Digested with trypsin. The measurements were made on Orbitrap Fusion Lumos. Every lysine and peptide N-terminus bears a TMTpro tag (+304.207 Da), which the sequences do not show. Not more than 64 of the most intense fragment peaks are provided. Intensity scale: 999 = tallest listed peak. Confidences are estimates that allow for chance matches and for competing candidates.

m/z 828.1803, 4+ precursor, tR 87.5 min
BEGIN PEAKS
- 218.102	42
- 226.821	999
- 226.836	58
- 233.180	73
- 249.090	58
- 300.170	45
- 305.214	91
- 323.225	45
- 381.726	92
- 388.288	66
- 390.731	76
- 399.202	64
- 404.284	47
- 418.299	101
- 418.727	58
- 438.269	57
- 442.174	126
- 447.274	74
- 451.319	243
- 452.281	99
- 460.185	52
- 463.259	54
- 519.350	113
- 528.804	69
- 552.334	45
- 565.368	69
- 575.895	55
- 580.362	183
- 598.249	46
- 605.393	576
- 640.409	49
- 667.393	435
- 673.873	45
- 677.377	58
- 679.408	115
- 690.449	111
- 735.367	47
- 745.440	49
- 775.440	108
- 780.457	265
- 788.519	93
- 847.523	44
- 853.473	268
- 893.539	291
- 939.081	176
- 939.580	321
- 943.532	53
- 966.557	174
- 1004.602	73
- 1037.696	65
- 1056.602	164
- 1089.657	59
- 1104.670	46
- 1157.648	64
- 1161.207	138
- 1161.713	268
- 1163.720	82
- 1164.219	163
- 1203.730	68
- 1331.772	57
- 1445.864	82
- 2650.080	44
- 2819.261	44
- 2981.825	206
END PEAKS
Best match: FLNTLYTM[+15.9949]GPSPEPNM[+15.9949]TILWSEK
Assignment confidence: almost certain
Elemental formula: C138[13C]14H235N29[15N]4O44S2; Calculated monoisotopic mass: 3308.6958 Da; Precursor error: -1.1 ppm; Bond coverage: 12 of 22; Residues whose order the peaks leave open: M8-I18
Annotated peaks: 451.319 [y1], 580.362 [y2], 667.393 [y3], 853.473 [y4], 966.557 [y5], 452.281 [b1], 565.368 [b2], 679.408 [b3], 780.457 [b4], 893.539 [b5], 1056.602 [b6], 1157.648 [b7], 418.727 [y4-NH3^2], 460.185 [internal PNM[+15.9949]T], 305.214 [cleaved tag]